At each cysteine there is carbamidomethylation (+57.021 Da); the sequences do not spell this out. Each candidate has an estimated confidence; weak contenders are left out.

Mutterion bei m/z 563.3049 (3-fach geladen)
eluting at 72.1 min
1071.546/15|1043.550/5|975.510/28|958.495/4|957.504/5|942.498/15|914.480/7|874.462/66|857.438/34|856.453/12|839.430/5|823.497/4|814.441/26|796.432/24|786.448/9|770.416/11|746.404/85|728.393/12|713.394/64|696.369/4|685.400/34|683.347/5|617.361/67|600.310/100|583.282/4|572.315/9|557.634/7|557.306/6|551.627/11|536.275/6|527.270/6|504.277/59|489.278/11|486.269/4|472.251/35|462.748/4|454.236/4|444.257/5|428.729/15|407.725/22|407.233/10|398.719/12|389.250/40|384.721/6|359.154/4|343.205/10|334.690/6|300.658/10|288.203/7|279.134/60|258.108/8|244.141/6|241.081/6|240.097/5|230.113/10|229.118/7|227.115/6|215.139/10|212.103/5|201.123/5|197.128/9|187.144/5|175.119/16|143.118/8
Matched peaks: 175.119: y1, 187.144: int LT-CO, 197.128: int LT-H2O, 201.123: int VE-CO, 212.103: int TQ-H2O, 215.139: int LT, 227.115: b2-NH3, 229.118: int VE, 230.113: int TQ, 240.097: int EQ-H2O, 244.141: b2, 258.108: int EQ, 288.203: y2, 300.658: b5²⁺, 343.205: b3, 359.154: int TQE, 389.250: y3, 398.719: b7-H2O²⁺, 407.725: b7²⁺, 428.729: y7-H2O²⁺, 444.257: a4, 454.236: b4-H2O, 462.748: b8-H2O²⁺, 472.251: b4, 486.269: y4-H2O, 504.277: y4, 527.270: b9-H2O²⁺, 536.275: b9²⁺, 557.306: p-H2O³⁺, 572.315: a5, 583.282: b5-NH3, 600.310: b5, 617.361: y5, 685.400: a6, 696.369: b6-NH3, 713.394: b6, 728.393: y6-H2O, 746.404: y6, 786.448: a7, 796.432: b7-H2O, 814.441: b7, 856.453: y7-H2O, 857.438: y7-NH3, 874.462: y7, 942.498: b8, 957.504: y8-H2O, 975.510: y8, 1043.550: a9, 1071.546: b9
Peptide matches:
1) SRVEQLTQELDTLR (0.99)
PTMs: none | Molecular formula: C70H122N22O26 | Calculated mass: 1686.8901 Da | Protein match: CCAAT/enhancer-binding protein epsilon (CEBPE, Q15744) | Location: 248-261 | Neutral mass: 1686.893 Da | Residues whose order the peaks leave open: S1-R2

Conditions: Sampled organism(s): Homo sapiens. Recorded for this sample: strain: NB4; material: cells; medium: RPMI-1640; method: label-free nanoLC-MS/MS, Q Exactive, Top10 HCD. The protease here was trypsin. Fragmentation by HCD.